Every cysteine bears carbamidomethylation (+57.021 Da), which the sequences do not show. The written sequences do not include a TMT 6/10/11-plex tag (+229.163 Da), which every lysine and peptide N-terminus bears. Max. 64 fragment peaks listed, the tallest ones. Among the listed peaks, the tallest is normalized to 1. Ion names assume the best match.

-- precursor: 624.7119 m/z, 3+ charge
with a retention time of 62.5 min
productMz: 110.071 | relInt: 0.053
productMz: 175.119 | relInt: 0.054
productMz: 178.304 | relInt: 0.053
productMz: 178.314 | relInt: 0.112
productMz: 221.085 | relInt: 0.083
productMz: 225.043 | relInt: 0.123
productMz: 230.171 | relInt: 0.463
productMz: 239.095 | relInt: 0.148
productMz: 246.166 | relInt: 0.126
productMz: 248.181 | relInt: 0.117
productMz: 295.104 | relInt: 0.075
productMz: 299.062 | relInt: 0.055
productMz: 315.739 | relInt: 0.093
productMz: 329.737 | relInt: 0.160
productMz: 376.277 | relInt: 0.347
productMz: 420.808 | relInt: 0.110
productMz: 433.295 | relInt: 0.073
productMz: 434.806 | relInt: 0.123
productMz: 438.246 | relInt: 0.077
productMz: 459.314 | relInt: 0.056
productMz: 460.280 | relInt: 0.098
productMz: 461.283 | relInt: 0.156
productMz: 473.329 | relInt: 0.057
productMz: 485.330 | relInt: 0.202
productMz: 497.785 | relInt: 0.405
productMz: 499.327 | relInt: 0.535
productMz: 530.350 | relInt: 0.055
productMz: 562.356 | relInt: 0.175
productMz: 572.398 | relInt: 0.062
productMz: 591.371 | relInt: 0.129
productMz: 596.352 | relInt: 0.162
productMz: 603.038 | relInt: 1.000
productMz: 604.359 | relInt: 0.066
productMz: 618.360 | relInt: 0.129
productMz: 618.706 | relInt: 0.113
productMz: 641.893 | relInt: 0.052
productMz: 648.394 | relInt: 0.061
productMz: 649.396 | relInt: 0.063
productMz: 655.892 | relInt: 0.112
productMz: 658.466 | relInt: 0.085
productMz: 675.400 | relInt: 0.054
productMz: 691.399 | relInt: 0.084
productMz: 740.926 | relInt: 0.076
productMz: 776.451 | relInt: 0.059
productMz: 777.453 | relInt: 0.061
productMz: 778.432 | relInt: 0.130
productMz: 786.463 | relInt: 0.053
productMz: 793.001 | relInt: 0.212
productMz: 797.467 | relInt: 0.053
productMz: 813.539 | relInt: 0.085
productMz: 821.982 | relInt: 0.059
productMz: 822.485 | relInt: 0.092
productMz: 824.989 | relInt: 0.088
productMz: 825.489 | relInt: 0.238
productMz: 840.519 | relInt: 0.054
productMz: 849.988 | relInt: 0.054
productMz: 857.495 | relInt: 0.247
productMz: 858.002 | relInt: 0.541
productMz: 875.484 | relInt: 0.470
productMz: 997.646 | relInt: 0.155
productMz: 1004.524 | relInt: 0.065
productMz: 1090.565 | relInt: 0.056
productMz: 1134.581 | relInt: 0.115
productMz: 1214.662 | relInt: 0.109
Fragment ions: y1 = 376.277 | y2 = 562.356 | y3 = 691.399 | y4 = 778.432 | y5 = 875.484 | y5++ = 438.246 | y6 = 1004.524 | y8 = 1214.662 | y9++ = 786.463 | b2 = 658.466 | b2++ = 329.737 | b4++ = 434.806 | b5 = 997.646 | b5++ = 499.327 | b7++ = 591.371 | b8++ = 655.892 | y9-H2O++ = 777.453 | p-H2O+++ = 618.706 | tag ion = 230.171
Best match: AKPLEPSEWK (99%)
Mods: only the fixed ones; Backbone bonds with an ion: 8 of 9; Observed mass: 1871.114 Da

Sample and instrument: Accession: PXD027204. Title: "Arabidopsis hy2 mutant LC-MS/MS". Sampled organism(s): Arabidopsis thaliana. Experimental condition: strain: Col-4; material: seedlings; genotype: wild type; medium: half-strength Murashige and Skoog, 1% sucrose, agar; fraction: 5. The proteins had been digested by trypsin. Spectra were acquired by HCD fragmentation; the instrument was Orbitrap Fusion Lumos.